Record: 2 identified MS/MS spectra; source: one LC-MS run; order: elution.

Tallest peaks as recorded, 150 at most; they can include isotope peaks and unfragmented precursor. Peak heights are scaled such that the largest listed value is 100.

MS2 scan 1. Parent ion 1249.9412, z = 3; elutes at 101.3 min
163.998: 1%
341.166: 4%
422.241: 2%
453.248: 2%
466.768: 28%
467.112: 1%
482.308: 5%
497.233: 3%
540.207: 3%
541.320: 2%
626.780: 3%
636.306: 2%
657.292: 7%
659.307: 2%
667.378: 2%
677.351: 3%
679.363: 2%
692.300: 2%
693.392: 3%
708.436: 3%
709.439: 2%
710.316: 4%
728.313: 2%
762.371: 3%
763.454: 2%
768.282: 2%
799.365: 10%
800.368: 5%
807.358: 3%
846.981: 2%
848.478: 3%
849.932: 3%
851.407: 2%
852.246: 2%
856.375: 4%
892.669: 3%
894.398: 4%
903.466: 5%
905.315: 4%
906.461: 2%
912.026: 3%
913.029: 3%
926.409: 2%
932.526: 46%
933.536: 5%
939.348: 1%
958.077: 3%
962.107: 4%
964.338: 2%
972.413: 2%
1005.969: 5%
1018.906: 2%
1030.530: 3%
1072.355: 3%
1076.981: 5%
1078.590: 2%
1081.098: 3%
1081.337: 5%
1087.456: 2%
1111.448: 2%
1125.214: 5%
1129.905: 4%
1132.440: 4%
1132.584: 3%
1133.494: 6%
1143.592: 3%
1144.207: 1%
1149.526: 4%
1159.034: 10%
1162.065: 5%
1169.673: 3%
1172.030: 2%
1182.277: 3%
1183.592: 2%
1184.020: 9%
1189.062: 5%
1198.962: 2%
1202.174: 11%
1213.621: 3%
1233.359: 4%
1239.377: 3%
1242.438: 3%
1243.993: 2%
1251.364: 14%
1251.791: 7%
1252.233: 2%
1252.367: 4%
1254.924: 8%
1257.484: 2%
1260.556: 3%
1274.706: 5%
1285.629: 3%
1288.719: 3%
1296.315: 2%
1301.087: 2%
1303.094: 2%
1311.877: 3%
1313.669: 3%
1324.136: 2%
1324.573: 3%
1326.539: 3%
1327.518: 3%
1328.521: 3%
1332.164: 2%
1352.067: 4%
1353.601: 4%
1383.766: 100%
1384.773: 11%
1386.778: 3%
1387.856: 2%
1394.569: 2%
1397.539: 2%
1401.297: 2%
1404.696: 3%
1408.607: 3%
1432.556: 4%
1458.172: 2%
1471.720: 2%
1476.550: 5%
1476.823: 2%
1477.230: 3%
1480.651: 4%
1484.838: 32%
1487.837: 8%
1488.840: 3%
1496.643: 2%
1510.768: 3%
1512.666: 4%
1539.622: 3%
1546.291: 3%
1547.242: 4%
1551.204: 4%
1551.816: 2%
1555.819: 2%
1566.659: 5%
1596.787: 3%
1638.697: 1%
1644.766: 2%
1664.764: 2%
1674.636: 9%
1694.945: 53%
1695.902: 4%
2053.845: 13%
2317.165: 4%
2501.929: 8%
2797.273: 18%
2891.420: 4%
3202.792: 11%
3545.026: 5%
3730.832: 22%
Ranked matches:
1) GSYSYVAAGSSGNDYDLM(ox)AQPITPGPSIPGAPQPIPR: 0.90
Formula: C165H251N43O55S; Monoisotopic mass: 3746.7886 Da; Matched intensity: 42%; Source protein: Lysine-specific histone demethylase 1A (KDM1A, O60341); Position in protein: 759-795; Precursor neutral mass: 3746.802 Da; Order not shown by the fragments: G1-V6, S10-G12, N13-A19, P21-I22, P24-I28, P29-Q33, P34-R37
Peak annotations:
482.31 → y4
932.53 → y9
466.77 → y9 2+
1383.77 → y14
1484.84 → y15
1694.95 → y17
912.03 → y18 2+
1510.77 → y30 2+
1546.29 → y31 2+
657.29 → b6
728.31 → b7
799.37 → b8
856.38 → b9
1087.46 → b12
2053.85 → b20
540.21 → b5-H2O
710.32 → b7-H2O
800.37 → b8 iso1
933.54 → y9 iso1
1384.77 → y14 iso1

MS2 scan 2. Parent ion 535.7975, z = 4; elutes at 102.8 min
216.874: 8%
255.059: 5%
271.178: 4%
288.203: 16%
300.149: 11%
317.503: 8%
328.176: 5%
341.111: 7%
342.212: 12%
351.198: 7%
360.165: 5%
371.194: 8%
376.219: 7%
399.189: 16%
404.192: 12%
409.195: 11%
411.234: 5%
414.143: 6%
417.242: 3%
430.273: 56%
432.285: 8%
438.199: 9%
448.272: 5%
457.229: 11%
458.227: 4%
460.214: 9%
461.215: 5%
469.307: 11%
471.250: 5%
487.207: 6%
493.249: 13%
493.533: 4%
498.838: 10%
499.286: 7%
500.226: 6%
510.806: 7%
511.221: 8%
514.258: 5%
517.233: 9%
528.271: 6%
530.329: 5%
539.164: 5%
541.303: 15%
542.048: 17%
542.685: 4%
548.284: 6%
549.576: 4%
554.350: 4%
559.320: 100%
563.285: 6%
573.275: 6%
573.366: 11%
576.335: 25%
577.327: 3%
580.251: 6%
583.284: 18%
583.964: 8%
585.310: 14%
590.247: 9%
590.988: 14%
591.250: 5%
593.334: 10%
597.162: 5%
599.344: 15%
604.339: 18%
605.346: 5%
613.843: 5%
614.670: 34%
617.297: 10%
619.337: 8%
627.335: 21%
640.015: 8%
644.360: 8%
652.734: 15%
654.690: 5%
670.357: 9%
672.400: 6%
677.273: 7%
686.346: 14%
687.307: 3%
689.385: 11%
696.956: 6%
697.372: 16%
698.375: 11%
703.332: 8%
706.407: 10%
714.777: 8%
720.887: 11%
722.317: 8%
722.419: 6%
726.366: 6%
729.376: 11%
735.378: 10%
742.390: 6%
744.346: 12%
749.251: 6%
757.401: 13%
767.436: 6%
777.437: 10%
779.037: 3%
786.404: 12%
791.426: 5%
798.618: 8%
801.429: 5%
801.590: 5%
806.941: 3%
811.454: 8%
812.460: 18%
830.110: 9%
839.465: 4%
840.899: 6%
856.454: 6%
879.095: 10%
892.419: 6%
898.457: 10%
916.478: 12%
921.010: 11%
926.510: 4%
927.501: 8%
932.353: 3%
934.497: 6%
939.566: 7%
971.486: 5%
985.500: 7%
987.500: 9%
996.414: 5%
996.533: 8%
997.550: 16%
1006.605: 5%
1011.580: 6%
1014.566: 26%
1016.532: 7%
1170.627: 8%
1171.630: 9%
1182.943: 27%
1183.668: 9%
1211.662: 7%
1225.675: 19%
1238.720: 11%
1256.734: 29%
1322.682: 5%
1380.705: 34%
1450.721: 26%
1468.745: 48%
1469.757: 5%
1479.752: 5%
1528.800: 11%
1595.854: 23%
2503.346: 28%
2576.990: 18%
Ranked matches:
1) GELALKDAQAKVDELEAALR: 0.99
Formula: C92H158N26O32; Monoisotopic mass: 2139.1535 Da; Matched intensity: 24%; Source protein: Keratin, type II cytoskeletal 78 (KRT78, Q8N1N4); Position in protein: 364-383; Precursor neutral mass: 2139.161 Da; Order not shown by the fragments: G1-L3, L5-K6, D7-Q9, K11-V12, L19-R20
Peak annotations:
288.20 → y2
430.27 → y4
559.32 → y5
672.40 → y6
916.48 → y8
1528.80 → y14
921.01 → y17 2+
371.19 → b4
926.51 → b9
997.55 → b10
670.36 → b13 2+
1468.75 → b14
791.43 → b15 2+
271.18 → y2-NH3
342.21 → y3-NH3
541.30 → y5-H2O
898.46 → y8-H2O
604.34 → b12-NH3 2+
1322.68 → b13-NH3
726.37 → b14-NH3 2+
457.23 → internal-VDEL
487.21 → internal-DELE
1469.76 → b14 iso1

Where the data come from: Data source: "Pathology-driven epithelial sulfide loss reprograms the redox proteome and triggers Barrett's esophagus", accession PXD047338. Material from Homo sapiens was analysed. The study examines protein persulfidation and total proteome changes in esophageal epithelium across healthy squamous, reflux-exposed (GERD) and metaplastic (Barrett's esophagus) tissue from patients. Experimental models altering hydrogen sulfide levels are also used. Experimental condition: material: esophageal biopsy. Protein digestion was performed with trypsin. Run on timsTOF Pro 2.